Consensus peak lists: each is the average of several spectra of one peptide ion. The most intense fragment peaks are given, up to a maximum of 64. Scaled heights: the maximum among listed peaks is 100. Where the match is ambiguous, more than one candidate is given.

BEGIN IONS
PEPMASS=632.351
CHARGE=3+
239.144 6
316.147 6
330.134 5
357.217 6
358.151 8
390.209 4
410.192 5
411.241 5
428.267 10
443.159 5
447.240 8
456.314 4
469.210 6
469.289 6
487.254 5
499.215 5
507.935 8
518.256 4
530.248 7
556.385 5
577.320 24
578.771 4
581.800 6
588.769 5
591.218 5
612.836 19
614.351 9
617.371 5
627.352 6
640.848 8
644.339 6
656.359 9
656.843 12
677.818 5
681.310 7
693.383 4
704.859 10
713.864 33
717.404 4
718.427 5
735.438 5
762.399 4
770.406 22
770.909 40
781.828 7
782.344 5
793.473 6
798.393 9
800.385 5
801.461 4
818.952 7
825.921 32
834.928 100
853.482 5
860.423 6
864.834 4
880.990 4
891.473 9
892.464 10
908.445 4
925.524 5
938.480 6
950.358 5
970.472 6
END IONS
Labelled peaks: {"y3": 428.27, "y5": 644.34, "y9++": 577.32, "y10++": 612.84, "y11++": 656.36, "y12++": 713.86, "y13++": 770.41, "y14++": 834.93, "y15++": 891.47, "b4": 469.29, "y3-NH3": 411.24, "y7-NH3": 853.48, "y12-H2O++": 704.86, "y14-H2O++": 825.92, "int(LN[Deamidated]S)": 316.15, "int(ELN[Deamidated])": 358.15, "y13++ M+1": 770.91}
Match: LIELN[Deamidated]SAPWIITDRPR - firm, 99%
Modifications: deamidation on N5
Monoisotopic mass: 1894.0312 Da
Explained intensity: 56%
Bonds covered: 9 of 15

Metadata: This one is from Zea mays. Acquired with CID fragmentation.